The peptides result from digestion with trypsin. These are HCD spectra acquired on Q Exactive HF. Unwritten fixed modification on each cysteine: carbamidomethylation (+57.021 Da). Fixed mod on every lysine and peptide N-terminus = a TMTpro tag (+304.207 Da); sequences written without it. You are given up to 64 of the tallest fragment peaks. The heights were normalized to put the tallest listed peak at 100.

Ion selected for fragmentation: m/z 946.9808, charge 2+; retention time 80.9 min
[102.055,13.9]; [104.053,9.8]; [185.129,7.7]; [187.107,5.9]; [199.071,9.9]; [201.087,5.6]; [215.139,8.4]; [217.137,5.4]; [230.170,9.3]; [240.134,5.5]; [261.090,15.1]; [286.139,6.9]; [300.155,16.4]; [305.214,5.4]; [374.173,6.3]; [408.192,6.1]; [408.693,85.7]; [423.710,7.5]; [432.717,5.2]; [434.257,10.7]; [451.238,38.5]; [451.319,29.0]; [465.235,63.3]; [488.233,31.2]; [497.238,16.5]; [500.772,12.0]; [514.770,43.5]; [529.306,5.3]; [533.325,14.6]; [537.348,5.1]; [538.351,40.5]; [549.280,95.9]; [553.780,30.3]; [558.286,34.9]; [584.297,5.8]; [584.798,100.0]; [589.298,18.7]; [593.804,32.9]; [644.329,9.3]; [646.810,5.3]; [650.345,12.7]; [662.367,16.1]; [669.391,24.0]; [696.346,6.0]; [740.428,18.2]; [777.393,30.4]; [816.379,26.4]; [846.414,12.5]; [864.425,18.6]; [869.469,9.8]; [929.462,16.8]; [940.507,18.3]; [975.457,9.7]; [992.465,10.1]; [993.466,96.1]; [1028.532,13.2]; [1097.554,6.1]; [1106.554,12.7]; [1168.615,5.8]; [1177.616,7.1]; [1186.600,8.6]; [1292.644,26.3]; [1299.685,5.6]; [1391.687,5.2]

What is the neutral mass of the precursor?
1891.947 Da, which is the difference m/z − 1.00728 multiplied by 2.

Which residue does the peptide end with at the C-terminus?
Threonine (T).

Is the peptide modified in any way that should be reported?
No, none to report.

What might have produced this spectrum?
SHDGDIVSAIMELTT (0.99)

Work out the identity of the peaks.
* 584.798 = b9-H2O++
* 549.280 = b8-H2O++
* 514.770 = b7++
* 558.286 = b8++
* 593.804 = b9++
* 816.379 = b5
* 929.462 = b6
* 102.055 = y1-H2O
* 1028.532 = b7
* 650.345 = b10++
* 104.053 = Imm-M
* 644.329 = b3
* 1186.600 = b9
* 286.139 = int GDI
* 374.173 = int IME
* 1097.554 = b8-H2O
* 1299.685 = b10
* 305.214 = whole tag
* 529.306 = b2

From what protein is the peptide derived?
Nascent polypeptide-associated complex subunit alpha-like protein 2 (At3g49470, Q94JX9), residues 203 to 217; the same sequence is also encoded elsewhere (other genes: 1).